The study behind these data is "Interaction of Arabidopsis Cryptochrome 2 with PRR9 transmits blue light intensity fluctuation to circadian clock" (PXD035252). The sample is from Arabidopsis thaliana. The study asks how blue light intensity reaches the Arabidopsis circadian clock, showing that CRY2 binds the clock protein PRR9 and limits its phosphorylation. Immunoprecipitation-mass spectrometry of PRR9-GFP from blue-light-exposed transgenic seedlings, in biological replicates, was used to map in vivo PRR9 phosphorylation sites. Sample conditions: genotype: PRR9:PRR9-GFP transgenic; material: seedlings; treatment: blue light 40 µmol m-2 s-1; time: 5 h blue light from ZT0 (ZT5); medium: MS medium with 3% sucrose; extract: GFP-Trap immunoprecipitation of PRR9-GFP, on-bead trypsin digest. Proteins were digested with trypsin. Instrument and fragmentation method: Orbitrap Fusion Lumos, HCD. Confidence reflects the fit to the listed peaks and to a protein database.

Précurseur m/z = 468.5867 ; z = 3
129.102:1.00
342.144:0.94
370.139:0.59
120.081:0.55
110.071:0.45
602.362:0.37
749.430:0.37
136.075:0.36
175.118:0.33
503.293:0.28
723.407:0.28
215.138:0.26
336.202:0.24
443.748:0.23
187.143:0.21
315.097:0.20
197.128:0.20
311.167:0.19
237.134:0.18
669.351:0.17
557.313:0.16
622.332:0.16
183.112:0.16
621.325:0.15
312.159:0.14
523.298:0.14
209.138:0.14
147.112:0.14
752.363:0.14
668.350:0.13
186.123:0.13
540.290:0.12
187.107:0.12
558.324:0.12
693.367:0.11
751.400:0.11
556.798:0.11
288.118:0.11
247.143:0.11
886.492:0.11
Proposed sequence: KYPEHFVINTR
Chance of being right: 99%
Mods: none
Calculated monoisotopic mass: 1402.7357 Da
Share of listed intensity explained: 32%
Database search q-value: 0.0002
Observed mass: 1402.738 Da
Annotated peaks:
110.071 → Imm-H
120.081 → Imm-F
136.075 → Imm-Y
175.118 → y1
443.748 → y7^2+
503.293 → y4
556.798 → y9^2+
602.362 → y5
749.430 → y6
886.492 → y7